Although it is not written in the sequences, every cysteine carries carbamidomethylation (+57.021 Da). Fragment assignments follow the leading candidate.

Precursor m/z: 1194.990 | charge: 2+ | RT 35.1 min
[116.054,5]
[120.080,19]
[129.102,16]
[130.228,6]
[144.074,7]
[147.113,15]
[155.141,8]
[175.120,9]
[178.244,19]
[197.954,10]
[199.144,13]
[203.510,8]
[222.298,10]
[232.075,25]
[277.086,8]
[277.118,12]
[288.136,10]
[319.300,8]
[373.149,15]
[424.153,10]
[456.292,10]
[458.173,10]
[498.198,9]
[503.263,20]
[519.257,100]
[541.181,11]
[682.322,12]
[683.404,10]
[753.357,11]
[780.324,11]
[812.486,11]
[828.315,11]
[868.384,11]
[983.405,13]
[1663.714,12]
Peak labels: 147.113 [y(1) +K] | 519.257 [y(4) +PGW(+31.99)] | 682.322 [y(5) +Y] | 753.357 [y(6) +A] | 868.384 [y(7) +D] | 1663.714 [y(14)] | 232.075 [b(2) +AC] | 129.102 [y(1)-18] | 277.086 [int EM(+15.99)] | 277.118 [int FE] | 373.149 [int PGW(+31.99)] | 424.153 [int FEM(+15.99)] | 541.181 [int CQHD] | 120.080 [imm. F]
Candidate sequences:
1. ACFEM(+15.99)AGAEICQHDAYPGW(+31.99)K | toss-up, 40%

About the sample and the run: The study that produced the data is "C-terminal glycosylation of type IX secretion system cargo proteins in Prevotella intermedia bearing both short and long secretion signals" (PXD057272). Organism: Prevotella intermedia ATCC 25611 = DSM 20706. Experimental condition: strain: ATCC 25611; medium: brain-heart infusion and tryptic soy broth with hemin, vitamin K and cysteine; time: 24 h growth. Proteolysis was carried out with trypsin. The instrument used was Orbitrap Fusion Lumos.